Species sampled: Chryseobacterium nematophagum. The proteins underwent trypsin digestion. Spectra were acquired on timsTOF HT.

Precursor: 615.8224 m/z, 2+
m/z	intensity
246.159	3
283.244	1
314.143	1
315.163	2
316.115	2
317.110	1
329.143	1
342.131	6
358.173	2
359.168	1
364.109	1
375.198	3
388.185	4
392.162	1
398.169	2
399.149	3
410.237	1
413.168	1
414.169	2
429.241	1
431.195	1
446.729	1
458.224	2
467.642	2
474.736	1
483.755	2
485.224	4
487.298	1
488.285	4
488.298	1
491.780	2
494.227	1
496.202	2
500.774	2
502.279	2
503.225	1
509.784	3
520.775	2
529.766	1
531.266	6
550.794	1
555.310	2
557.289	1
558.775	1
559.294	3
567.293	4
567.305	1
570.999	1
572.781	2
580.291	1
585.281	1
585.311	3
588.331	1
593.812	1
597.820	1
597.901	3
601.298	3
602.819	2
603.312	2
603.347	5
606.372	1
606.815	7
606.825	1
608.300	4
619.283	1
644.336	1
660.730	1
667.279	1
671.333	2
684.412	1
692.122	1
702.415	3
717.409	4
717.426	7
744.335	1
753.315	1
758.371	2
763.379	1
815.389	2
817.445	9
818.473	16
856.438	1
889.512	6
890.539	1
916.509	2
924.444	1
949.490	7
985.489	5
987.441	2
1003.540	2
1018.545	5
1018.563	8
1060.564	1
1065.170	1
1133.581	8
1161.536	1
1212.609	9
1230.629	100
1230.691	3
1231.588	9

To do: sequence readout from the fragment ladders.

The neutral mass is 1229.630 Da for the 2+ precursor at m/z 615.8224.

The y series is read from the C-terminus and starts from water plus a proton (19.018):
y2 246.159: +227.141 = tentatively A + R, or L/I + N, or Q + V, order unknown
y3 375.198: +129.039 = E
y4 488.285: +113.087 = L/I
y6 717.426: +229.141 = tentatively K + T, order unknown
y7 818.473: +101.047 = T
y8 889.512: +71.039 = A
y9 1018.545: +129.033 = E
y10 1133.581: +115.036 = D
Interval from the last y ion to the full peptide (MH+): 97.06 = P

b ladder as read from the N-terminus, with a proton (1.007) as the base:
b? 342.131: +341.124 = a stretch that the mass alone does not identify
b? 413.168: +71.037 = A
b? 856.438: +443.270 = a stretch that the mass alone does not identify
b? 985.489: +129.051 = E
Delta mass, final b ion to full peptide (MH+ minus water): 227.14 = tentatively A + R, or L/I + N, or Q + V, order unknown

Combined: PDEAT<gap 229.141>LE<gap 227.141>. These steps give only the mass of each gap. L = Leu or Ile.

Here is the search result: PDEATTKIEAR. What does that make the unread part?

229.141: TK, 229.143 by calculation
227.141: AR, 227.138 by calculation
The whole peptide comes to 1229.625 Da, against 1229.630 measured.

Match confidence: firm
Peak annotations: 246.159 = y_2; 375.198 = y_3; 488.285 = y_4; 717.426 = y_6; 818.473 = y_7; 889.512 = y_8; 1018.545 = y_9; 509.784 = y_9^2; 1133.581 = y_10; 567.293 = y_10^2; 342.131 = b_3; 413.168 = b_4; 856.438 = b_8; 985.489 = b_9; 358.173 = y_3-NH3; 500.774 = y_9-H2O^2; 558.775 = y_10-NH3^2; 496.202 = b_5-H2O; 606.815 = p-H2O^2; 1230.629 = p; 316.115 = internal DEA